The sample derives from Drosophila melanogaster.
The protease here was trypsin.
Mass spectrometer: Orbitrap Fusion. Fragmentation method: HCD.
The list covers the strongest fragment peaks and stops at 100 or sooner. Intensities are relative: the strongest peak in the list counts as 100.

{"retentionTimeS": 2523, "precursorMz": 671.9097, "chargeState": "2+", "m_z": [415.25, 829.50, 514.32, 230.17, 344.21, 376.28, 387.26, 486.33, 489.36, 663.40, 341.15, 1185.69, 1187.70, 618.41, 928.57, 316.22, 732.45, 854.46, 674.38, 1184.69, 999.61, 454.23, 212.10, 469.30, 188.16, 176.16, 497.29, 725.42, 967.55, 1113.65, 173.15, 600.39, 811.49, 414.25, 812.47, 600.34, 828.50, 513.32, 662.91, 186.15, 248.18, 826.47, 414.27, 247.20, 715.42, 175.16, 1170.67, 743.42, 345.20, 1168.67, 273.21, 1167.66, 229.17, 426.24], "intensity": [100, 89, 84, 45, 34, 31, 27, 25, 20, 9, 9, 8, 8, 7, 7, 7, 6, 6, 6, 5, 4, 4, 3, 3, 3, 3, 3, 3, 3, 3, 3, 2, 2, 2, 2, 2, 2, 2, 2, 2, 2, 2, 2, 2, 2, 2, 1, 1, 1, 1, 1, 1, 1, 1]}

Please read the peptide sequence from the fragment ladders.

The 2+ precursor at m/z 671.9097 corresponds to a neutral mass of 1341.805 Da.

y ladder (C-terminus first), start = water + proton (19.018):
y1 376.28: +357.26 = K(+229.16)
y2 489.36: +113.08 = L/I
y3 618.41: +129.05 = E
y4 732.45: +114.04 = N
y5 829.50: +97.05 = P
y6 928.57: +99.07 = V
y7 999.61: +71.04 = A
How far from the last y ion to MH+? 343.20 = N with the terminal +229.16

From the N-terminus, the b series, with one proton (1.007) as its origin:
b1 344.21: +343.20 = N with the terminal +229.16
b2 415.25: +71.04 = A
b3 514.32: +99.07 = V
b5 725.42: +211.10 = tentatively N + P, order unknown
b6 854.46: +129.04 = E
b7 967.55: +113.09 = L/I
Interval from the last b ion to the full peptide (MH+ less H2O): 357.25 = K(+229.16)

The matched sequence, [TMT6plex]-NAVPNELK[TMT6plex], has a theoretical mass of 1341.802 Da. These steps cannot tell L from I.

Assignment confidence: confident
Fragment matches:
| m/z | ion |
|---|---|
| 212.10 | int PN |
| 230.17 | tag ion |
| 316.22 | a1 |
| 341.15 | int PNE |
| 344.21 | b1 |
| 376.28 | y1 |
| 387.26 | a2 |
| 415.25 | b2 |
| 454.23 | int PNEL |
| 486.33 | a3 |
| 489.36 | y2 |
| 497.29 | b3-NH3 |
| 514.32 | b3 |
| 600.39 | y3-H2O |
| 618.41 | y3 |
| 662.91 | p-H2O^2 |
| 663.40 | p-NH3^2 |
| 715.42 | y4-NH3 |
| 725.42 | b5 |
| 732.45 | y4 |
| 811.49 | y5-H2O |
| 812.47 | y5-NH3 |
| 826.47 | a6 |
| 829.50 | y5 |
| 854.46 | b6 |
| 928.57 | y6 |
| 967.55 | b7 |
| 999.61 | y7 |